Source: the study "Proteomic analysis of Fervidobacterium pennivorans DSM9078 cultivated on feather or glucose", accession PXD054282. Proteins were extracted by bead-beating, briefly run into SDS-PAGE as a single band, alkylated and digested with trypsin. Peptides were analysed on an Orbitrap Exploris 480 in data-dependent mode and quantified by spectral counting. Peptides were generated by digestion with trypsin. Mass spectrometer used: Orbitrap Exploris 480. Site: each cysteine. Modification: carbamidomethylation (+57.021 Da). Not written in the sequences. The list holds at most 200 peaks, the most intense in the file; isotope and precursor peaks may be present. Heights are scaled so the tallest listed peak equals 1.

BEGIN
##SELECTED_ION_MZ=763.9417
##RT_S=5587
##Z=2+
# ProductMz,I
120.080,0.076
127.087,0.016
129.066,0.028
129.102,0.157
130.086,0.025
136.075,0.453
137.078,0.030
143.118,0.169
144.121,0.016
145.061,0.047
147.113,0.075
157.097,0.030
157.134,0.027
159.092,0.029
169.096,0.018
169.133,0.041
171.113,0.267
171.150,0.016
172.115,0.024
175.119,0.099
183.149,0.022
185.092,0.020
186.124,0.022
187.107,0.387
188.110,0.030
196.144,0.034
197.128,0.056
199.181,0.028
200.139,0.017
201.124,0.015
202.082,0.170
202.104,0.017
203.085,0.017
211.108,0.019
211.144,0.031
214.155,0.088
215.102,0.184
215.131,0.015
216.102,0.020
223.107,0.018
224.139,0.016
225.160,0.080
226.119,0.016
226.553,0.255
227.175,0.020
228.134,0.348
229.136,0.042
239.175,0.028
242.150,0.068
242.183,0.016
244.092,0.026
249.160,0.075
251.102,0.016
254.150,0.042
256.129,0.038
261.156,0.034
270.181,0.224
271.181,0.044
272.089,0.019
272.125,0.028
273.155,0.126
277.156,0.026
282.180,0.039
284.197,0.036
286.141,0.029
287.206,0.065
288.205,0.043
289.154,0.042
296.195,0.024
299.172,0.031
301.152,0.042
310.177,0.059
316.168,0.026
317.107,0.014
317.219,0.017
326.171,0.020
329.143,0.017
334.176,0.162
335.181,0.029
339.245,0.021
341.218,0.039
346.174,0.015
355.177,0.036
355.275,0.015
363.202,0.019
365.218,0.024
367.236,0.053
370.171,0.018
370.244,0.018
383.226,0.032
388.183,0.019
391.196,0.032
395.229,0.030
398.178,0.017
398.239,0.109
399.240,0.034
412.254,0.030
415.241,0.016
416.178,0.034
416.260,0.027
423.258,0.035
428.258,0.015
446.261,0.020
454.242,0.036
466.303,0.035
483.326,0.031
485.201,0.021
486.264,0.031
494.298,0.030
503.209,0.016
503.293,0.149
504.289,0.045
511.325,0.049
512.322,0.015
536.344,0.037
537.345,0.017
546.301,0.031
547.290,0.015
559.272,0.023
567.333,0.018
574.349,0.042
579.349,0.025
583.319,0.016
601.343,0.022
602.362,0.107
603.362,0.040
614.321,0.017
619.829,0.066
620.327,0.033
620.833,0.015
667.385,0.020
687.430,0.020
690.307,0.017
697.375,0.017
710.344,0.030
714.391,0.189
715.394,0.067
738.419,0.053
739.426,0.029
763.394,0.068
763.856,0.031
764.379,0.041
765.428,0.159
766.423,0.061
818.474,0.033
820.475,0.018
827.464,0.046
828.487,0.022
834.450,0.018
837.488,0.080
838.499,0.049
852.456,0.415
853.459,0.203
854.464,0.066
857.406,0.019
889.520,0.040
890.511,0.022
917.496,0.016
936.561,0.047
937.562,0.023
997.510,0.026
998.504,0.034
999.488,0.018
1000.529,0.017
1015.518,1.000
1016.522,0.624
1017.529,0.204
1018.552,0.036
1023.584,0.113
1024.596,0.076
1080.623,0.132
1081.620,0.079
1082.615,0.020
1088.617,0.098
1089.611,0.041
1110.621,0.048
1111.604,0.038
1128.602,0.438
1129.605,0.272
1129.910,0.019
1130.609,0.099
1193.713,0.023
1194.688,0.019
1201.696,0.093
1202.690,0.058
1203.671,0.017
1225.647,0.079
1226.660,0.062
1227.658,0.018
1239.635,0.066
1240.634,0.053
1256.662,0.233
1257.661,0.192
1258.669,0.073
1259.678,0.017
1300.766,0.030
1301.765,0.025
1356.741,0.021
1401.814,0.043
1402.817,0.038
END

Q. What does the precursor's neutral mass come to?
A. 1525.869 Da, calculated as (m/z − 1.00728) × 2.

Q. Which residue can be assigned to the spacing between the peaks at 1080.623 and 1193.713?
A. For a gap of 113.090, the match is leucine or isoleucine (L/I), with residue mass 113.084.

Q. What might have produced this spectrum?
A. GIYIGPVLPAWVNK
How sure: very high

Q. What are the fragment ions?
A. 147.113 y1; 261.156 y2; 546.301 y4; 714.391 y6; 827.464 y7; 1023.584 y9; 1080.623 y10; 1193.713 y11; 171.113 b2; 334.176 b3; 504.289 b5; 601.343 b6; 129.102 y1-H2O; 130.086 y1-NH3; 697.375 y6-NH3; 316.168 b3-H2O; 486.264 b5-H2O; 583.319 b6-H2O; 143.118 a2; 136.075 imm(Y); 159.092 imm(W); 137.078 imm(Y)+i; 144.121 a2+i; 172.115 b2+i; 335.181 b3+i; 715.394 y6+i; 1024.596 y9+i; 1081.620 y10+i; 1082.615 y10+2i
Probable second peptide in the scan: GLVQIYSYVSQLR (2+, m/z 763.42): 175.119 y1; 270.181 b3; 288.205 y2; 398.239 b4; 416.260 y3; 503.293 y4; 511.325 b5; 602.362 y5; 765.428 y6; 852.456 y7; 1015.518 y8; 1128.602 y9; 1256.662 y10